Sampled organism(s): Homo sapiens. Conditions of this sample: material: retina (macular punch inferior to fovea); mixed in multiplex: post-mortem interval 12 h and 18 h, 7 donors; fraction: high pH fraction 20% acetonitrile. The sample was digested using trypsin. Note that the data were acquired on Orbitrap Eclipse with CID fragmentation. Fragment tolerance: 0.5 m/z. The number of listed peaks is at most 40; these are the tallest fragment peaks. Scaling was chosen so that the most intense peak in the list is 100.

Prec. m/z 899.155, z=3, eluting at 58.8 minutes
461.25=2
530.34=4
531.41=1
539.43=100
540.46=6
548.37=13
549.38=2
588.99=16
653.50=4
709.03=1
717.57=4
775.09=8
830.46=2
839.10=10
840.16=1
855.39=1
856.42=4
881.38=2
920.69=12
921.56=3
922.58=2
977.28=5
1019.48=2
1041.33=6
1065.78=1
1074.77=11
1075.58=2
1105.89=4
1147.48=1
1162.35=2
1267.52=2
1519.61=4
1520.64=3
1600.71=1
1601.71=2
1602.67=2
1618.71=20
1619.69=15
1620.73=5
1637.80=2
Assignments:
  548.37 y2+
  539.43 y4++
  588.99 y5++
  653.50 y6++
  717.57 y7++
  839.10 y9++
  920.69 y10++
  977.28 y11++
  1041.33 y12++
  1105.89 y13++
  856.42 b7+
  1019.48 b8+
  1147.48 b9+
  1519.61 b12+
  1618.71 b13+
  1074.77 b15++
  530.34 y2-H2O+
  1601.71 b13-NH3+
  531.41 y2-H2O+ isotope
  549.38 y2+ isotope
  1520.64 b12+ isotope
  1602.67 b13-NH3+ isotope
  1619.69 b13+ isotope
Leading candidate: NEELEQLYQDQEVPK[+304.2071]PK[+304.2071], 0.99
Chemical formula: C107[13C]14H193N25[15N]4O39
Calculated mass: 2694.4362 Da
Backbone bonds with an ion: 11 of 16
Source protein: Pyridoxine-5'-phosphate oxidase (PNPO, Q9NVS9)
Protein positions: 188-204
Measured neutral mass: 2694.443 Da